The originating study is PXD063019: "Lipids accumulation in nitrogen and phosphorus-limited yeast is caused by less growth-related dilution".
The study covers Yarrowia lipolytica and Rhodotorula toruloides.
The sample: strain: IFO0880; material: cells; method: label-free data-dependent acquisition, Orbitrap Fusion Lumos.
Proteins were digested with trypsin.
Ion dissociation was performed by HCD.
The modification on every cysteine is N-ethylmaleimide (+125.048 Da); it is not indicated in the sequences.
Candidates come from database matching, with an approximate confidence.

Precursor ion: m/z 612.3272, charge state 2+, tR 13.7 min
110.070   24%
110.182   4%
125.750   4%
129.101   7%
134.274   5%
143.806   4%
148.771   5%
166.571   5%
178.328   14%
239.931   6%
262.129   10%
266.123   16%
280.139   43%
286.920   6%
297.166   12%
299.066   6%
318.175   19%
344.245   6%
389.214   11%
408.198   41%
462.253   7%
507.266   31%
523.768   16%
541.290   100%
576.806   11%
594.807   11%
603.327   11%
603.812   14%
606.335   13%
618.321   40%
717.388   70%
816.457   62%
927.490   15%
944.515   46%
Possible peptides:
- AAHQVVGTAAGGGK: high, 99%
PTMs: none; Calculated monoisotopic mass: 1222.6418 Da; Matched intensity: 84%; Bonds covered: 8 of 13; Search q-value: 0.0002; Precursor neutral mass: 1222.640 Da
Labelled peaks:
  110.07 Imm-H
  129.10 y1-18
  262.13 b3-18
  266.12 int(HQ)
  280.14 b3
  318.18 y4
  389.21 y5
  408.20 b4
  507.27 b5
  541.29 y12^2
  576.81 y13^2
  603.33 p-18^2
  603.81 p-17^2
  606.34 b6
  618.32 y8
  717.39 y9
  816.46 y10
  927.49 y11-17
  944.52 y11